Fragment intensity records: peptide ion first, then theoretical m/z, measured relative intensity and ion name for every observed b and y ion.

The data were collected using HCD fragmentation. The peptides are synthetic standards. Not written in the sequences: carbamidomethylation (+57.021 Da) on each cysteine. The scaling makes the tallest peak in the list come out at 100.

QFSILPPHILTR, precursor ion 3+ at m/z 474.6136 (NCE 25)
(276.134 4.00) <b(2)>
(320.200 7.00) <y(5)++>
(368.727 9.00) <y(6)++>
(389.251 5.00) <y(3)>
(417.253 100.00) <y(7)++>
(473.795 30.00) <y(8)++>
(502.335 8.00) <y(4)>
(573.853 12.00) <y(10)++>
(639.394 5.00) <y(5)>
(736.446 17.00) <y(6)>
(833.499 14.00) <y(7)>
(946.583 2.00) <y(8)>

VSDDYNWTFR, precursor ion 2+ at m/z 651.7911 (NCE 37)
(175.119 58.98) <y(1)>
(187.108 50.98) <b(2)>
(302.135 9.00) <b(3)>
(322.187 37.01) <y(2)>
(417.162 8.00) <b(4)>
(423.235 60.01) <y(3)>
(580.225 2.00) <b(5)>
(609.314 62.01) <y(4)>
(694.268 3.00) <b(6)>
(723.357 75.00) <y(5)>
(886.421 100.00) <y(6)>
(1001.448 62.01) <y(7)>
(1116.474 60.99) <y(8)>
(1203.506 79.00) <y(9)>

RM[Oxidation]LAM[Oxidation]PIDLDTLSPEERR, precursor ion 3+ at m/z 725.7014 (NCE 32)
(166.114 33.33) <y(2)++>
(175.119 14.28) <y(1)>
(230.635 19.04) <y(3)++>
(331.220 9.52) <y(2)>
(343.683 9.52) <y(5)++>
(387.199 9.52) <y(6)++>
(443.741 4.76) <y(7)++>
(494.265 100.00) <y(8)++>
(608.320 71.44) <y(10)++>
(635.300 14.28) <b(5)>
(686.358 14.28) <y(5)>
(770.902 14.28) <y(13)++>
(773.390 9.52) <y(6)>
(960.464 9.52) <b(8)>

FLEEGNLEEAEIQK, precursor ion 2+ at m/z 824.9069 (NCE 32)
(147.113 17.00) <y(1)>
(261.160 100.00) <b(2)>
(275.171 33.01) <y(2)>
(388.255 39.99) <y(3)>
(390.202 26.00) <b(3)>
(517.298 29.00) <y(4)>
(519.245 7.00) <b(4)>
(576.266 3.00) <b(5)>
(588.335 42.99) <y(5)>
(690.309 4.00) <b(6)>
(694.831 1.00) <y(12)++>
(717.378 46.00) <y(6)>
(751.373 2.00) <y(13)++>
(803.393 5.00) <b(7)>
(846.420 68.02) <y(7)>
(932.436 2.00) <b(8)>
(959.504 36.01) <y(8)>
(1061.479 2.00) <b(9)>
(1073.547 18.99) <y(9)>
(1130.569 62.01) <y(10)>
(1132.516 2.00) <b(10)>
(1259.611 39.99) <y(11)>
(1388.654 45.00) <y(12)>
(1501.738 2.00) <y(13)>

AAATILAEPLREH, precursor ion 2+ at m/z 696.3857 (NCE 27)
(143.081 9.00) <b(2)>
(156.077 18.01) <y(1)>
(214.119 7.00) <b(3)>
(315.166 30.00) <b(4)>
(428.250 26.00) <b(5)>
(482.764 4.00) <y(8)++>
(539.306 6.00) <y(9)++>
(541.334 20.00) <b(6)>
(589.830 23.00) <y(10)++>
(612.372 8.00) <b(7)>
(625.349 17.00) <y(11)++>
(651.357 81.01) <y(5)>
(780.400 54.98) <y(6)>
(851.437 96.00) <y(7)>
(964.521 100.00) <y(8)>
(1077.605 23.00) <y(9)>
(1178.653 8.00) <y(10)>
(1236.695 14.00) <b(12)>

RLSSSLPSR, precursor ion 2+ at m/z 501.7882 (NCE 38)
(175.119 100.00) <y(1)>
(262.151 5.00) <y(2)>
(270.192 3.00) <b(2)>
(322.690 1.00) <b(6)++>
(357.224 3.00) <b(3)>
(359.204 21.00) <y(3)>
(367.196 2.00) <y(7)++>
(444.257 6.00) <b(4)>
(472.288 11.00) <y(4)>
(531.289 41.99) <b(5)>
(559.320 12.00) <y(5)>
(644.373 91.99) <b(6)>
(646.352 16.00) <y(6)>
(733.384 60.99) <y(7)>
(741.425 3.00) <b(7)>
(828.457 30.00) <b(8)>
(846.468 64.99) <y(8)>

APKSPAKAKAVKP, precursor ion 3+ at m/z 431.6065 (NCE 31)
(116.071 2.00) <y(1)>
(169.097 23.00) <b(2)>
(244.166 45.00) <y(2)>
(271.687 2.00) <y(5)++>
(297.192 8.00) <b(3)>
(307.205 2.00) <y(6)++>
(340.708 3.00) <b(7)++>
(371.253 3.00) <y(7)++>
(376.227 2.00) <b(8)++>
(384.224 5.00) <b(4)>
(455.298 7.00) <y(9)++>
(481.277 2.00) <b(5)>
(498.814 7.00) <y(10)++>
(525.327 2.00) <b(11)++>
(542.366 17.00) <y(5)>
(552.314 3.00) <b(6)>
(562.861 100.00) <y(11)++>
(611.388 25.00) <y(12)++>
(613.403 2.00) <y(6)>
(741.498 11.00) <y(7)>
(909.588 1.00) <y(9)>

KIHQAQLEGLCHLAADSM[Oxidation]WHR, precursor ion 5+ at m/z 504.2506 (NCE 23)
(175.119 16.66) <y(1)>
(254.156 16.66) <b(4)++>
(289.674 50.00) <b(5)++>
(312.178 33.33) <y(2)>
(353.703 83.35) <b(6)++>
(366.666 66.65) <y(5)++>
(379.245 33.33) <b(3)>
(410.245 66.65) <b(7)++>
(472.579 50.00) <b(12)+++>
(474.767 33.33) <b(8)++>
(495.217 100.00) <y(8)++>
(498.257 83.35) <y(3)>
(510.273 33.33) <b(13)+++>
(523.906 100.00) <y(13)+++>
(551.759 50.00) <y(9)++>
(566.921 66.65) <y(14)+++>
(595.974 33.33) <b(16)+++>
(604.615 100.00) <y(15)+++>
(620.288 33.33) <y(10)++>
(639.835 16.66) <b(11)++>
(706.399 33.33) <b(6)>
(708.364 33.33) <b(12)++>
(785.356 33.33) <y(13)++>

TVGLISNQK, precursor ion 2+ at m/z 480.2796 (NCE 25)
(201.123 31.01) <b(2)>
(258.145 10.00) <b(3)>
(371.229 5.00) <b(4)>
(389.214 2.00) <y(3)>
(429.756 2.00) <y(8)++>
(476.246 13.00) <y(4)>
(589.330 21.00) <y(5)>
(702.414 5.00) <y(6)>
(759.436 100.00) <y(7)>

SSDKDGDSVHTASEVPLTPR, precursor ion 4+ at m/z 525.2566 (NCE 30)
(175.071 2.00) <b(2)>
(175.119 8.00) <y(1)>
(272.172 9.00) <y(2)>
(292.182 95.02) <y(5)++>
(373.219 33.01) <y(3)>
(418.193 2.00) <b(4)>
(486.303 33.01) <y(4)>
(514.718 7.00) <b(10)++>
(533.220 4.00) <b(5)>
(565.241 11.00) <b(11)++>
(583.356 100.00) <y(5)>
(600.760 18.01) <b(12)++>
(644.276 18.99) <b(13)++>
(705.269 5.00) <b(7)>
(708.797 77.00) <b(14)++>
(758.332 25.00) <b(15)++>
(891.369 5.00) <b(9)>
(1028.428 3.00) <b(10)>